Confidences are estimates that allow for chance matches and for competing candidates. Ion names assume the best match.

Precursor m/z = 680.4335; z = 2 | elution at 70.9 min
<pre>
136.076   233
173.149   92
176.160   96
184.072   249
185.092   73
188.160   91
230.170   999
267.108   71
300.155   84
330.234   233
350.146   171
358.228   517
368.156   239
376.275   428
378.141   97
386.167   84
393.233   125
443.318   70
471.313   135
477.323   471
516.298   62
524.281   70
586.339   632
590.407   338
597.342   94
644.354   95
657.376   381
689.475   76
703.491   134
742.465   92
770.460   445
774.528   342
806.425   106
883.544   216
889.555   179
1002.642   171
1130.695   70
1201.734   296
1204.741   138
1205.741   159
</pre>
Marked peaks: 376.275 -> y1 +K(tmt), 477.323 -> y2 +T, 590.407 -> y3 +L, 703.491 -> y4 +L, 774.528 -> y5 +A, 889.555 -> y6 +D, 1002.642 -> y7 +L, 358.228 -> b1 +(tmt)-Q, 471.313 -> b2 +L, 586.339 -> b3 +D, 657.376 -> b4 +A, 770.460 -> b5 +L, 883.544 -> b6 +L, 330.234 -> a1, 443.318 -> a2, 742.465 -> a5, 300.155 -> int. LDA, 230.170 -> intact tag
Best match: (tmt)-QLDALLTK(tmt) (0.99)
PTMs: a TMT 6/10/11-plex tag on the N-terminus and a TMT 6/10/11-plex tag on K8 | Molecular formula: C56[13C]8H112N12[15N]2O17 | Calculated monoisotopic mass: 1358.8539 Da | Precursor error: -1.1 ppm | Matched intensity: 68% | Cleavages seen: 7 of 7 | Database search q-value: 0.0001 | Source protein: Centrosomal protein 135kDa, isoform B (Cep135, M9MSL4) | Precursor neutral mass: 1358.852 Da | Order not fixed by the main ion series: none

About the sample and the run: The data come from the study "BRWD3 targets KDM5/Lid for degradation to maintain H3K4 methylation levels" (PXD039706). The sample was obtained from Drosophila melanogaster. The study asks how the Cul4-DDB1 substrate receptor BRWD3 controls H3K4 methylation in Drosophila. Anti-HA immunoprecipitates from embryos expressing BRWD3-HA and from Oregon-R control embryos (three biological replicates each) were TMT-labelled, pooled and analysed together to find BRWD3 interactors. The sample: material: embryos; time: 18-24 h after egg laying; extract: anti-HA immunoprecipitation; mixed conditions: BRWD3-HA IP and Oregon-R control IP, 3 replicates each. Proteolytic enzyme: trypsin. Fragment spectra were generated by HCD and measured on Orbitrap Fusion.